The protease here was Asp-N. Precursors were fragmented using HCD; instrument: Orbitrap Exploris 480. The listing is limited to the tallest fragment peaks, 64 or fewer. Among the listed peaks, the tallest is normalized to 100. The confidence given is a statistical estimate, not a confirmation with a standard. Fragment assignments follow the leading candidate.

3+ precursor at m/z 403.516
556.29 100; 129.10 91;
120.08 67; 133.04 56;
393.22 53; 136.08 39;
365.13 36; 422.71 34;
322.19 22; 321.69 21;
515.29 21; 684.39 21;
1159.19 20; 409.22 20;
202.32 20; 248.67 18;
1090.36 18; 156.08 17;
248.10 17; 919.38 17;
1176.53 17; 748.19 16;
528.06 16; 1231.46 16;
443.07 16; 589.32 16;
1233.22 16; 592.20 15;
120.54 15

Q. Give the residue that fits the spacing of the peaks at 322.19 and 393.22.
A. The observed gap, 71.03, agrees with the residue mass of alanine (A), 71.04.

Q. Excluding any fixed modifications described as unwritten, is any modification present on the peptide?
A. Yes. Modification list: carbamidomethylation on C1 and carbamidomethylation on C4.

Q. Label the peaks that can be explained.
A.
imm(F) 120.08
a1+ 133.04
imm(Y) 136.08
y2+ 322.19
b3+ 365.13
y3+ 393.22
y6++ 422.71
y4+ 556.29
y5+ 684.39

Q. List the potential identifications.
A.
1. C(+57.02)GFC(+57.02)KYARF, 99%

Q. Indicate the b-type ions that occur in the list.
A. b3.

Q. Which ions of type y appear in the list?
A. y2, y3, y4, y5 and y6.

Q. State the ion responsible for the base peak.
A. m/z 556.29 is y4+: the last 4 residues (YARF), charge 1+.